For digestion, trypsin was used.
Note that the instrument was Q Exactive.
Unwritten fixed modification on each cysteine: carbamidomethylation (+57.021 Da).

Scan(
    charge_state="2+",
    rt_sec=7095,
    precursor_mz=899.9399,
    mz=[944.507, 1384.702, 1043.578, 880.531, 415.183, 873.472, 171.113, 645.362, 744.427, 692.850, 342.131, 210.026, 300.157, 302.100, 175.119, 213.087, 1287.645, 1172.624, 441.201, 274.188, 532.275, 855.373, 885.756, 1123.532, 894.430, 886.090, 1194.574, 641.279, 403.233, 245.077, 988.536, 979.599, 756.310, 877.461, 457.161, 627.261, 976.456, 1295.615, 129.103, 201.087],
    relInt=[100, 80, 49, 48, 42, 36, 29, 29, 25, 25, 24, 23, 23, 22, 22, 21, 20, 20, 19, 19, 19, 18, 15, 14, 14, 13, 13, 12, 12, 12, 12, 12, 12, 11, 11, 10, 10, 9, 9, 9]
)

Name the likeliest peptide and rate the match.
LGEDPDEVAEVIEEVR - 0.99

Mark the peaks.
{"171.113": "b2", "175.119": "y1", "201.087": "internal-AE", "213.087": "internal-DP", "245.077": "internal-ED", "274.188": "y2", "300.157": "b3", "302.100": "internal-GED", "342.131": "internal-EDP", "403.233": "y3", "415.183": "b4", "441.201": "internal-PDEV", "457.161": "internal-EDPD", "532.275": "y4", "627.261": "b6", "641.279": "internal-PDEVAE", "645.362": "y5", "692.850": "y12^2", "744.427": "y6", "756.310": "b7", "855.373": "b8", "873.472": "y7", "944.507": "y8", "1043.578": "y9", "1172.624": "y10", "1287.645": "y11", "1384.702": "y12"}

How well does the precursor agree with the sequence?
Calculation gives m/z 899.9389, hence an error of +1.1 ppm.

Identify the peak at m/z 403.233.
m/z 403.233: y3, the last 3 residues (EVR), charge 1+.